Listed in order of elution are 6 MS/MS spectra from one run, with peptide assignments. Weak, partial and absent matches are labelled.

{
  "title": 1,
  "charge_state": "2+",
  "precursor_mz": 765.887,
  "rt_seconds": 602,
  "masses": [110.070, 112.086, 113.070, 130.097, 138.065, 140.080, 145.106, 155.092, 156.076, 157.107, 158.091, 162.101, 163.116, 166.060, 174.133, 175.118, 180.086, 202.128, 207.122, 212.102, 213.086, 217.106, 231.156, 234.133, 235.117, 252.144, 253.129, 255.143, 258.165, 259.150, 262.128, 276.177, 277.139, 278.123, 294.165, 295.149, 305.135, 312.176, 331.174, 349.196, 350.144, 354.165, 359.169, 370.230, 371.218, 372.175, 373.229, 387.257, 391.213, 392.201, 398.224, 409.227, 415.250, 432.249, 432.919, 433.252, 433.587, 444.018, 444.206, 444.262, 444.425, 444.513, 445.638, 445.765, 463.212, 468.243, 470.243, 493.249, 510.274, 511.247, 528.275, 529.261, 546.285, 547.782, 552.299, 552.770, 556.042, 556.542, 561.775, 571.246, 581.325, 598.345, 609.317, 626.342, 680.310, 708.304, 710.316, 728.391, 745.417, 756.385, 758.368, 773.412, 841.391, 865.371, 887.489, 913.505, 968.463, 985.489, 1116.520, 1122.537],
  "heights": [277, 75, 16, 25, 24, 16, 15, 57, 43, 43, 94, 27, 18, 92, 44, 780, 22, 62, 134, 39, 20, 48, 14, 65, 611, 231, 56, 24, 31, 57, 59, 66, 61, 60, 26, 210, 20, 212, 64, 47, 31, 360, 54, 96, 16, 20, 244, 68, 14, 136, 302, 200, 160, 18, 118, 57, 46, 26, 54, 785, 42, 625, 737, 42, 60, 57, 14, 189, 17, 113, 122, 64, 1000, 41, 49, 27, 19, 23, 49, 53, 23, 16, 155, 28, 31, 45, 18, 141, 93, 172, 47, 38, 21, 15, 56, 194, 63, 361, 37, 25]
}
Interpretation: [iTRAQ4plex]-GGRPGGFPDHPHR
How sure: 0.90
Chemical formula: C64[13C]3H99N24[15N]O17
Calculated mass: 1529.7722 Da
Backbone bonds with an ion: 9 of 12
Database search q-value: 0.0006
Ion assignments:
m/z 110.070: immonium H
m/z 112.086: immonium R-NH3
m/z 157.107: y1-H2O+
m/z 158.091: y1-NH3+
m/z 174.133: a1+
m/z 175.118: y1+
m/z 202.128: b1+
m/z 207.122: internal HP-CO
m/z 212.102: internal PGG
m/z 213.086: internal PD
m/z 231.156: a2+
m/z 235.117: internal HP
m/z 259.150: b2+
m/z 294.165: y2-H2O+
m/z 295.149: y2-NH3+
m/z 312.176: y2+
m/z 350.144: internal PDH
m/z 359.169: internal PGGF
m/z 372.175: internal HPH
m/z 387.257: a3+
m/z 392.201: y3-NH3+
m/z 398.224: b3-NH3+
m/z 409.227: y3+
m/z 415.250: b3+
m/z 493.249: b9++
m/z 528.275: y4-H2O+
m/z 529.261: y4-NH3+
m/z 546.285: y4+
m/z 552.299: b5-NH3+
m/z 552.770: b10-H2O++
m/z 561.775: b10++
m/z 571.246: internal PGGFPD
m/z 598.345: a6+
m/z 609.317: b6-NH3+
m/z 626.342: b6+
m/z 745.417: a7+
m/z 756.385: b7-NH3+
m/z 758.368: y6+
m/z 773.412: b7+
m/z 968.463: b9-NH3+
m/z 985.489: b9+
m/z 1116.520: y10+
m/z 1122.537: b10+

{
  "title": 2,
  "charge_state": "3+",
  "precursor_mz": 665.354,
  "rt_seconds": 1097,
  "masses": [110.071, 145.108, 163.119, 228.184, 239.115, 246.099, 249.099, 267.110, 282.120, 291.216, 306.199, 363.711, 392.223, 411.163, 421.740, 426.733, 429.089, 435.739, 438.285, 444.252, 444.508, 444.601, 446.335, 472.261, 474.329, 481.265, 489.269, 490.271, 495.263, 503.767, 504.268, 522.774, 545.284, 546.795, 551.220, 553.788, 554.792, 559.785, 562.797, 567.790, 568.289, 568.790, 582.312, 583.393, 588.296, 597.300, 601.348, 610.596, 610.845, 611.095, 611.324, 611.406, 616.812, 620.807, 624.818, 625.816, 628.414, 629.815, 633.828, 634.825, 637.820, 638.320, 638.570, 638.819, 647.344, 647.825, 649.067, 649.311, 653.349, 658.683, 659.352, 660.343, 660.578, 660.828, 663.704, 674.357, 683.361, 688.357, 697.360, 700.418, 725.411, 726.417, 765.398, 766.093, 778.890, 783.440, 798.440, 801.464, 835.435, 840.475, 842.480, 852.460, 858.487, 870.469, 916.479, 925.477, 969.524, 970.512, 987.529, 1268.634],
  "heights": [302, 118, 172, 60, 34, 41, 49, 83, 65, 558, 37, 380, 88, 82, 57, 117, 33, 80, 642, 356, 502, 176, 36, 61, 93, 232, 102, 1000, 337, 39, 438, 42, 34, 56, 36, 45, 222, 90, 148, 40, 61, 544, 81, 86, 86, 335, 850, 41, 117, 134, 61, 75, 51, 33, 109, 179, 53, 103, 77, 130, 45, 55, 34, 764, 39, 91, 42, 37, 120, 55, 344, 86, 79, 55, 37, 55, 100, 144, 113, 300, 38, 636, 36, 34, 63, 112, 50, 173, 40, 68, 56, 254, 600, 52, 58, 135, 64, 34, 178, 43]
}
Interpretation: [iTRAQ4plex]-GK[iTRAQ4plex]HDGSHEGTVYFK[iTRAQ4plex]
How sure: 0.99
Chemical formula: C81[13C]9H136N23[15N]3O25
Calculated mass: 1993.0383 Da
Backbone bonds with an ion: 12 of 13
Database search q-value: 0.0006
Ion assignments:
m/z 110.071: immonium H
m/z 239.115: internal HE-CO
m/z 249.099: internal HE-H2O
m/z 267.110: internal HE
m/z 282.120: internal GSH
m/z 291.216: y1+
m/z 306.199: b3++
m/z 363.711: b4++
m/z 392.223: b5++
m/z 411.163: internal GSHE
m/z 426.733: b6-H2O++
m/z 435.739: b6++
m/z 438.285: y2+
m/z 446.335: a2+
m/z 474.329: b2+
m/z 495.263: b7-H2O++
m/z 504.268: b7++
m/z 553.788: y8-H2O++
m/z 559.785: b8-H2O++
m/z 562.797: y8++
m/z 568.790: b8++
m/z 582.312: internal K[iTRAQ4plex]HDG
m/z 583.393: a3+
m/z 588.296: b9-H2O++
m/z 597.300: b9++
m/z 601.348: y3+
m/z 625.816: y10-H2O++
m/z 634.825: y10++
m/z 638.819: b10-H2O++
m/z 647.825: b10++
m/z 659.352: precursor-H2O+++
m/z 688.357: b11-H2O++
m/z 697.360: b11++
m/z 700.418: y4+
m/z 726.417: b4+
m/z 778.890: b12++
m/z 783.440: b5+
m/z 801.464: y5+
m/z 840.475: y6-H2O+
m/z 842.480: a6+
m/z 852.460: b6-H2O+
m/z 858.487: y6+
m/z 870.469: b6+
m/z 969.524: y7-H2O+
m/z 970.512: y7-NH3+
m/z 987.529: y7+
m/z 1268.634: y10+

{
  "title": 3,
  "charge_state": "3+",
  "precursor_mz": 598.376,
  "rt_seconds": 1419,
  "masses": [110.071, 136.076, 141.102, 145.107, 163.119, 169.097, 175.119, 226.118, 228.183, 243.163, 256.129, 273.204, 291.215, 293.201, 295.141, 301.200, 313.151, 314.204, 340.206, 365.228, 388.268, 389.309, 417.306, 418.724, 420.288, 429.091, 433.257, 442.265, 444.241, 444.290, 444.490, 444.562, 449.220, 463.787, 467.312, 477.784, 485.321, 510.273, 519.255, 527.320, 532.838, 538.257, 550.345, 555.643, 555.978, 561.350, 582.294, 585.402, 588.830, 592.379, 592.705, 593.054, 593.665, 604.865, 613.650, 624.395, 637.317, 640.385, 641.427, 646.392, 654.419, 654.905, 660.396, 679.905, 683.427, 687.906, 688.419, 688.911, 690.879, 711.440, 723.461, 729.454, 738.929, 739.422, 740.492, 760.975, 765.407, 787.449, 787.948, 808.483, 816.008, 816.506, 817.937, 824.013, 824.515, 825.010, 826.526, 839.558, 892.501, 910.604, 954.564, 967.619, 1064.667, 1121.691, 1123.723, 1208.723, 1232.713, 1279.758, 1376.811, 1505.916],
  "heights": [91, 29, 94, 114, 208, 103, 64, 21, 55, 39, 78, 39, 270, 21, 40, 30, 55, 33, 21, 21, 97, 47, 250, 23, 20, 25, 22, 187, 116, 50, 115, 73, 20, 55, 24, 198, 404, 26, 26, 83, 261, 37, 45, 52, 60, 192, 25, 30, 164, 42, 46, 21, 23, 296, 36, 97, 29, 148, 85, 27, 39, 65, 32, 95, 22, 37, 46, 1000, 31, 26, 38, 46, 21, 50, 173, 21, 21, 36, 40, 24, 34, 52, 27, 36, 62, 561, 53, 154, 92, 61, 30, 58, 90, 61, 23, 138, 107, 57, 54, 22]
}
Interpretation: [iTRAQ4plex]-K[iTRAQ4plex]PASGPGAVVRPPK[iTRAQ4plex]
How sure: 0.99
Chemical formula: C73[13C]9H141N22[15N]3O19
Calculated mass: 1792.1049 Da
Backbone bonds with an ion: 13 of 13
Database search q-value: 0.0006
Ion assignments:
m/z 141.102: internal PA-CO
m/z 169.097: internal PA
m/z 226.118: internal PGA
m/z 243.163: y3++
m/z 256.129: internal PAS
m/z 273.204: y1-H2O+
m/z 291.215: y1+
m/z 293.201: b3++
m/z 313.151: internal PASG
m/z 365.228: b5++
m/z 388.268: y2+
m/z 389.309: a1+
m/z 417.306: b1+
m/z 420.288: y6++
m/z 433.257: b7-H2O++
m/z 442.265: b7++
m/z 467.312: y3-H2O+
m/z 477.784: b8++
m/z 485.321: y3+
m/z 527.320: b9++
m/z 532.838: y9++
m/z 561.350: y10++
m/z 585.402: b3+
m/z 592.379: precursor-H2O+++
m/z 592.705: precursor-NH3+++
m/z 604.865: y11++
m/z 624.395: y4-NH3+
m/z 640.385: y12++
m/z 641.427: y4+
m/z 646.392: b11-NH3++
m/z 654.419: b4-H2O+
m/z 654.905: b11++
m/z 679.905: y13-H2O++
m/z 688.911: y13++
m/z 711.440: b5-H2O+
m/z 723.461: y5-NH3+
m/z 729.454: b5+
m/z 740.492: y5+
m/z 808.483: b6-H2O+
m/z 839.558: y6+
m/z 910.604: y7+
m/z 954.564: b8+
m/z 967.619: y8+
m/z 1064.667: y9+
m/z 1121.691: y10+
m/z 1208.723: y11+
m/z 1279.758: y12+
m/z 1376.811: y13+

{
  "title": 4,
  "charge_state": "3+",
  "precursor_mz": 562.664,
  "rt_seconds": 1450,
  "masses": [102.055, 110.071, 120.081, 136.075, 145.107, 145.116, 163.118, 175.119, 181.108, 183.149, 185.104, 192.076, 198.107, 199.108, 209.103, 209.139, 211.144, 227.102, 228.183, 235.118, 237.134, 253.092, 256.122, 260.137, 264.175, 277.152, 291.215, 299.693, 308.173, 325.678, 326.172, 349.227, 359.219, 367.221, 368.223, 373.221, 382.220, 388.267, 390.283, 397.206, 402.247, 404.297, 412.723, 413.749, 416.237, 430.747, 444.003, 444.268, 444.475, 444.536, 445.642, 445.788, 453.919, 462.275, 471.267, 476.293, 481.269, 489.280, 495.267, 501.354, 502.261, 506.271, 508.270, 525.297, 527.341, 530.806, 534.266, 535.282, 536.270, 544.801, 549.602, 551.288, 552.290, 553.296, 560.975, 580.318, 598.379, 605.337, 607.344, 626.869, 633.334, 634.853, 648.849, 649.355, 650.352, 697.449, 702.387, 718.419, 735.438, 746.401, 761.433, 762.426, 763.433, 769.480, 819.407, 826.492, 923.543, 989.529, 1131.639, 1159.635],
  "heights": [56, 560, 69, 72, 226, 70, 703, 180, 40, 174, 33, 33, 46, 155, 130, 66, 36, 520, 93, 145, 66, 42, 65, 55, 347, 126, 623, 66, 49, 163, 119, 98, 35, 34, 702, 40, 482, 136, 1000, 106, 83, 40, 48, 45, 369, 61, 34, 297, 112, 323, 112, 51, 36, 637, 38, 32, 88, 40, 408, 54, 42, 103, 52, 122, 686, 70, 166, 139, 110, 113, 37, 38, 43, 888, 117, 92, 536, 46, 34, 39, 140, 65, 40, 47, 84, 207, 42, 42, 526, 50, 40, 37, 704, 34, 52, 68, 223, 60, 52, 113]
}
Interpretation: [iTRAQ4plex]-RDHPLPEVAHVK[iTRAQ4plex]
How sure: 0.90
Chemical formula: C70[13C]6H124N22[15N]2O19
Calculated mass: 1684.9617 Da
Backbone bonds with an ion: 10 of 11
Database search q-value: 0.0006
Ion assignments:
m/z 102.055: immonium E
m/z 110.071: immonium H
m/z 181.108: internal AH-CO
m/z 183.149: internal PL-CO
m/z 199.108: internal PE-CO
m/z 209.103: internal AH
m/z 209.139: internal HV-CO
m/z 211.144: internal PL
m/z 227.102: internal PE
m/z 235.118: internal HP
m/z 237.134: internal HV
m/z 253.092: internal DH
m/z 264.175: y3++
m/z 277.152: b3++
m/z 291.215: y1+
m/z 299.693: y4++
m/z 308.173: internal VAH
m/z 325.678: b4++
m/z 326.172: internal PEV
m/z 349.227: y5++
m/z 382.220: b5++
m/z 390.283: y2+
m/z 397.206: internal PEVA
m/z 413.749: y6++
m/z 416.237: b2+
m/z 430.747: b6++
m/z 462.275: y7++
m/z 495.267: b7++
m/z 525.297: a3+
m/z 527.341: y3+
m/z 534.266: internal PEVAH
m/z 535.282: b3-H2O+
m/z 536.270: b3-NH3+
m/z 544.801: b8++
m/z 553.296: b3+
m/z 580.318: b9++
m/z 598.379: y4+
m/z 607.344: internal PLPEVA
m/z 626.869: y10-H2O++
m/z 633.334: internal PEVAHV
m/z 648.849: b10++
m/z 649.355: b10++ M+1
m/z 650.352: b4+
m/z 697.449: y5+
m/z 735.438: a5+
m/z 746.401: b5-NH3+
m/z 763.433: b5+
m/z 826.492: y6+
m/z 923.543: y7+
m/z 989.529: b7+
m/z 1131.639: a9+
m/z 1159.635: b9+

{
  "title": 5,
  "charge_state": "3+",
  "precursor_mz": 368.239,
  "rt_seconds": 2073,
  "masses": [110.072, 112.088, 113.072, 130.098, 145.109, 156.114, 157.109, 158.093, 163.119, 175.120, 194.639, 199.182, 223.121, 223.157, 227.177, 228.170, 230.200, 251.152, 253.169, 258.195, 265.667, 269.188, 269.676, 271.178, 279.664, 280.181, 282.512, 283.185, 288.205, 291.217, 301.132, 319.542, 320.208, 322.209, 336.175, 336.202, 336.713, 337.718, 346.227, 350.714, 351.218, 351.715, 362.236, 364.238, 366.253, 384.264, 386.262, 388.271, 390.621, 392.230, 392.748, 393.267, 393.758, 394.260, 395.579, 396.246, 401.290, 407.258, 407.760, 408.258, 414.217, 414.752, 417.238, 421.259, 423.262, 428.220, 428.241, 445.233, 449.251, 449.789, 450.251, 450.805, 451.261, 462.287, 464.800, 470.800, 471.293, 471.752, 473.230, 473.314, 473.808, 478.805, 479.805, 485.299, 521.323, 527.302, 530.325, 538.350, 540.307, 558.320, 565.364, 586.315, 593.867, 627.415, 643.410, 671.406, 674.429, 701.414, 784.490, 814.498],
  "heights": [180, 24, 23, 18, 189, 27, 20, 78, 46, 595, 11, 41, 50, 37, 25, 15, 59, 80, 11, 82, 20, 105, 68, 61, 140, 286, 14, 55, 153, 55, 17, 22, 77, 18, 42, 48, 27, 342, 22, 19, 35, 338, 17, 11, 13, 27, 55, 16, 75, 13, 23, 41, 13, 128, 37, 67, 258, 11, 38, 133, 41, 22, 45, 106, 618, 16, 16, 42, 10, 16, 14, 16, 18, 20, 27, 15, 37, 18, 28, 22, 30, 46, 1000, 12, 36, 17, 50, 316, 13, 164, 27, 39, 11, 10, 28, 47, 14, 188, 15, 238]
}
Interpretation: [iTRAQ4plex]-LGHLHLIR
How sure: 0.40
Lower-ranked matches: [iTRAQ4plex]-LGHLLHIR [0.30]
Two adjacent residues could be the other way round.
Ion assignments for the leading candidate:
m/z 110.072: immonium H
m/z 112.088: immonium R-NH3
m/z 145.109: intact tag
m/z 157.109: y1-H2O+
m/z 158.093: y1-NH3+
m/z 175.120: y1+
m/z 230.200: a1+
m/z 258.195: b1+
m/z 269.676: y4++
m/z 271.178: y2-NH3+
m/z 282.512: y7+++
m/z 283.185: b4++
m/z 288.205: y2+
m/z 351.715: b5++
m/z 362.236: precursor-H2O+++
m/z 364.238: internal LHL
m/z 384.264: y3-NH3+
m/z 401.290: y3+
m/z 408.258: b6++
m/z 414.752: y7-NH3++
m/z 423.262: y7++
m/z 445.233: internal GHLH
m/z 464.800: b7++
m/z 521.323: y4-NH3+
m/z 538.350: y4+
m/z 565.364: b4+

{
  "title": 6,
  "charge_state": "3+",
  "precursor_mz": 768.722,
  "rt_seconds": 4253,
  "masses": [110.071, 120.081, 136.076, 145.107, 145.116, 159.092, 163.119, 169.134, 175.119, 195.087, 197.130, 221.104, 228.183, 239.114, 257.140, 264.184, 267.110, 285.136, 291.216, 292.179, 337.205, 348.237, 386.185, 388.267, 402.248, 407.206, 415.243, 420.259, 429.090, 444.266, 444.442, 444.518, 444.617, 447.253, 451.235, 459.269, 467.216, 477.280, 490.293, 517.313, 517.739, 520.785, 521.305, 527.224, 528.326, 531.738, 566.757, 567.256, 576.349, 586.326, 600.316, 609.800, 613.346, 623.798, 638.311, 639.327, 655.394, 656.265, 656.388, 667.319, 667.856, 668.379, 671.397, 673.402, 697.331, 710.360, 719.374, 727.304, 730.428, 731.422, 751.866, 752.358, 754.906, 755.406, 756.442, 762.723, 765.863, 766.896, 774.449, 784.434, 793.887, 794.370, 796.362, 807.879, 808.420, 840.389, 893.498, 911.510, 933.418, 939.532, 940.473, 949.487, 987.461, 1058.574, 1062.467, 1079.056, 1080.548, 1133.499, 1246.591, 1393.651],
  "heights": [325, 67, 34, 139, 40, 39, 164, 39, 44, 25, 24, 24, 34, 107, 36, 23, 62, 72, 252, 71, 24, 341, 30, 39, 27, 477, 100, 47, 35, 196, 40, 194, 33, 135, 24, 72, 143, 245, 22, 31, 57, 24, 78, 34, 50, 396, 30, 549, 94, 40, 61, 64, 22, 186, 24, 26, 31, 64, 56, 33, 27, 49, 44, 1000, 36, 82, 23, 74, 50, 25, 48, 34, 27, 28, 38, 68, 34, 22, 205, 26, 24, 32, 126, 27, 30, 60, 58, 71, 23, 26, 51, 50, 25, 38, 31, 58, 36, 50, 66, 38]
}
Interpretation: [iTRAQ4plex]-FDPYEHEALFHTPVEGK[iTRAQ4plex]
How sure: 0.99
Chemical formula: C102[13C]6H154N24[15N]2O30
Calculated mass: 2303.1466 Da
Backbone bonds with an ion: 15 of 16
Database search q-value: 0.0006
Ion assignments:
m/z 110.071: immonium H
m/z 120.081: immonium F
m/z 136.076: immonium Y
m/z 169.134: internal PV-CO
m/z 197.130: internal PV
m/z 221.104: internal HT-H2O
m/z 239.114: internal HT
m/z 257.140: internal FH-CO
m/z 264.184: a1+
m/z 267.110: internal EH
m/z 285.136: internal FH
m/z 291.216: y1+
m/z 292.179: b1+
m/z 337.205: y5++
m/z 348.237: y2+
m/z 386.185: internal FHT
m/z 407.206: b2+
m/z 447.253: y7-H2O++
m/z 451.235: internal HEAL
m/z 459.269: y3-H2O+
m/z 467.216: b6++
m/z 477.280: y3+
m/z 520.785: y8-H2O++
m/z 527.224: internal PYEH
m/z 531.738: b7++
m/z 567.256: b8++
m/z 576.349: y4+
m/z 613.346: y10-NH3++
m/z 623.798: b9++
m/z 639.327: a4+
m/z 655.394: y5-H2O+
m/z 656.265: internal PYEHE
m/z 667.319: b4+
m/z 673.402: y5+
m/z 697.331: b10++
m/z 727.304: internal PYEHEA
m/z 754.906: y12++
m/z 755.406: y12++ M+1
m/z 756.442: y6-H2O+
m/z 762.723: precursor-H2O+++
m/z 765.863: b11++
m/z 774.449: y6+
m/z 796.362: b5+
m/z 893.498: y7-H2O+
m/z 911.510: y7+
m/z 933.418: b6+
m/z 940.473: y15-H2O++
m/z 949.487: y15++
m/z 1058.574: y8+
m/z 1062.467: b7+
m/z 1133.499: b8+
m/z 1246.591: b9+
m/z 1393.651: b10+

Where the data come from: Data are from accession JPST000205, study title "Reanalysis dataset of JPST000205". Species sampled: Homo sapiens. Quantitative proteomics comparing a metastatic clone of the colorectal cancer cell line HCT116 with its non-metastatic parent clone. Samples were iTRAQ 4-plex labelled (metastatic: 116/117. Proteolysis was carried out with trypsin. The experiment used LTQ Orbitrap Velos as its mass spectrometer.